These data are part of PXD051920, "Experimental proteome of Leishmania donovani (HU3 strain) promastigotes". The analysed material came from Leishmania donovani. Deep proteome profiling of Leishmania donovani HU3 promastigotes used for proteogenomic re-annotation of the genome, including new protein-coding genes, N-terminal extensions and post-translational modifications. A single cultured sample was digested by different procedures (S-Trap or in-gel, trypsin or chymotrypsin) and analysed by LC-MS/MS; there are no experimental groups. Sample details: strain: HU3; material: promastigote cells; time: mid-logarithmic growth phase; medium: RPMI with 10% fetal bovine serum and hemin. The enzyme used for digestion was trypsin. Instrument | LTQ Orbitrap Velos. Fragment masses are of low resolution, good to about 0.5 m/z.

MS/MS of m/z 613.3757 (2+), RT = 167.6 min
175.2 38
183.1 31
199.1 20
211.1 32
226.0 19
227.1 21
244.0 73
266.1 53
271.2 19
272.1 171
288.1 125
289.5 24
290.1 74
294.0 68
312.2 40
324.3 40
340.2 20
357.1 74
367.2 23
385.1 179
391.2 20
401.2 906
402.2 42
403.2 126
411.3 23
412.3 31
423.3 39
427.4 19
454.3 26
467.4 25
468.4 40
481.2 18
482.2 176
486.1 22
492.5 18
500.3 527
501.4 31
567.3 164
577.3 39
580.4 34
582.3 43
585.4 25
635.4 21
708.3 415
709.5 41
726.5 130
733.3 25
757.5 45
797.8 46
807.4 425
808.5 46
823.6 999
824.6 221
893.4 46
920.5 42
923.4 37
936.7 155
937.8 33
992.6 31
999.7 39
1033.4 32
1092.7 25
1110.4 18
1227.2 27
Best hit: EC[+57.0215]LPLLVIIR - almost certain
Modified residues: carbamidomethylation on C2; Theoretical neutral mass: 1224.7264 Da; Mass error: +8.5 ppm; Cleavages seen: 6 of 9; Protein: 40S ribosomal protein S4 (LDBPK_131120, A0A3Q8I8K3); Taxon: Leishmania donovani; Observed mass: 1224.737 Da; Order not shown by the fragments: E1-C2, P4-L6
Marked peaks:
y1+: 175.2
y2-NH3+: 271.2
b2-H2O+: 272.1
y2+: 288.1
b2+: 290.1
b3-H2O+: 385.1
y3+: 401.2
y3+ 13C: 402.2
b3+: 403.2
y7++: 412.3
b4-H2O+: 482.2
y4+: 500.3
y4+ 13C: 501.4
b6-H2O+: 708.3
y6+ or b6+: 726.5
b7-H2O+: 807.4
b7-H2O+ 13C: 808.5
y7+: 823.6
y7+ 13C: 824.6
b8-H2O+: 920.5
y8+: 936.7
y8+ 13C: 937.8